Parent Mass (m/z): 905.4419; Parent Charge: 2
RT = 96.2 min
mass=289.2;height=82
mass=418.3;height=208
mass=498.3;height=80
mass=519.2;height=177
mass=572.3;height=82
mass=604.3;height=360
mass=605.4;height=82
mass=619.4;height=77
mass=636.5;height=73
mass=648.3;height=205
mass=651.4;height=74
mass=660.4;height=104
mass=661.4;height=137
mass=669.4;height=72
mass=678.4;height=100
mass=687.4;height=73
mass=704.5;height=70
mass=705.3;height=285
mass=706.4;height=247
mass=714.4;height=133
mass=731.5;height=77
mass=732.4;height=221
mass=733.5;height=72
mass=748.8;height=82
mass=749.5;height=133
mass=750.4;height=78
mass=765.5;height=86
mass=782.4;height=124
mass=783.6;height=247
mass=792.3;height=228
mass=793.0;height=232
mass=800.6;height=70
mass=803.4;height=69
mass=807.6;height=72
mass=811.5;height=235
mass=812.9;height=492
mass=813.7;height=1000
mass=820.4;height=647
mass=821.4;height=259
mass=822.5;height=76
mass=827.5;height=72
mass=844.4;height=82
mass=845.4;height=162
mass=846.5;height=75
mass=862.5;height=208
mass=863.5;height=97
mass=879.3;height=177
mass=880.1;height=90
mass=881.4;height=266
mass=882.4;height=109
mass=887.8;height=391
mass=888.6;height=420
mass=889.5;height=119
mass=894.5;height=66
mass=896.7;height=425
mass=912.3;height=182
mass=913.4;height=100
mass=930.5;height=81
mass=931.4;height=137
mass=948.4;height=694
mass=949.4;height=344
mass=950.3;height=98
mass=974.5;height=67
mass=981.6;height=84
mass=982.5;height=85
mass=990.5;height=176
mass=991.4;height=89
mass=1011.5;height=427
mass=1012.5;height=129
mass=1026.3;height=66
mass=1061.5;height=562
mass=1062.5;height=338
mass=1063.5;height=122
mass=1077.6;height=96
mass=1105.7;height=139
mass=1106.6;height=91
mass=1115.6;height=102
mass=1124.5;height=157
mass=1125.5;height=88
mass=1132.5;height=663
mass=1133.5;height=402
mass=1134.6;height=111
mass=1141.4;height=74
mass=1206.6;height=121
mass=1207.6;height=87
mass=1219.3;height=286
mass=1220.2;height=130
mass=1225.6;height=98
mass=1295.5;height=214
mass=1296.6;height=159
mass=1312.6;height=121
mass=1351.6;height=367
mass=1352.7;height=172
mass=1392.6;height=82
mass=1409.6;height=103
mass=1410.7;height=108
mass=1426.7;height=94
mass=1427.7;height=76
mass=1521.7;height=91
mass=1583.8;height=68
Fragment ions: y2 +NR at 289.2, y3 +E at 418.3, y4 +W at 604.3, y5 +T at 705.3, y6 +D at 820.4, y7 +Q at 948.4, y8 +L at 1061.5, y9 +A at 1132.5, y10 +Y at 1295.5, y10++ at 648.3, y11 +N at 1409.6, y13 +SS at 1583.8, b6 at 678.4, b7 +A at 749.5, b8 +L at 862.5, b9 +Q at 990.5, b10 +D at 1105.7, b11 +T at 1206.6, b12 +W at 1392.6, b13 +E at 1521.7, y5-H2O at 687.4, y6-NH3 at 803.4, y7-H2O at 930.5, y7-NH3 at 931.4, y9-NH3 at 1115.6, b5-NH3 at 498.3, b6-H2O at 660.4, b6-NH3 at 661.4, b7-H2O at 731.5, b7-NH3 at 732.4, b8-H2O at 844.4, b8-NH3 at 845.4, precursor-H2O++ at 896.7, y4 M+1 at 605.4, b7-NH3 M+1 at 733.5, b7 M+1 at 750.4, y6 M+1 at 821.4, b8-NH3 M+1 at 846.5, b8 M+1 at 863.5, y7 M+1 at 949.4, b9 M+1 at 991.4, y8 M+1 at 1062.5, b10 M+1 at 1106.6, y9 M+1 at 1133.5, b11 M+1 at 1207.6, y10 M+1 at 1296.6, y11 M+1 at 1410.7
Ranked matches:
* LLSSNYALQDTWENR (0.99)
Modified residues: none
Formula: C79H120N22O27
Monoisotopic mass: 1808.8693 Da
Mass error: -0.0 ppm
Bond coverage: 11 of 14
Observed mass: 1808.869 Da

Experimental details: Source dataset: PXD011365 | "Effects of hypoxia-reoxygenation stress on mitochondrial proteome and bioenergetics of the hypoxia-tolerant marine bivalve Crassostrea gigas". Material from Magallana gigas was analysed. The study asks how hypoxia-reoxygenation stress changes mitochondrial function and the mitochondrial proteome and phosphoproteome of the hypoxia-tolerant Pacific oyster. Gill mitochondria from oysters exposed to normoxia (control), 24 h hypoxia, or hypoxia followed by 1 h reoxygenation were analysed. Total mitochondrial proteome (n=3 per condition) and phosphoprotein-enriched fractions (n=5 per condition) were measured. Sample conditions: material: gill mitochondria; extract: phosphoprotein-enriched mitochondrial proteins. The enzyme used for digestion was trypsin. The spectra were recorded with CID fragmentation. Fragment tolerance: 0.5 m/z.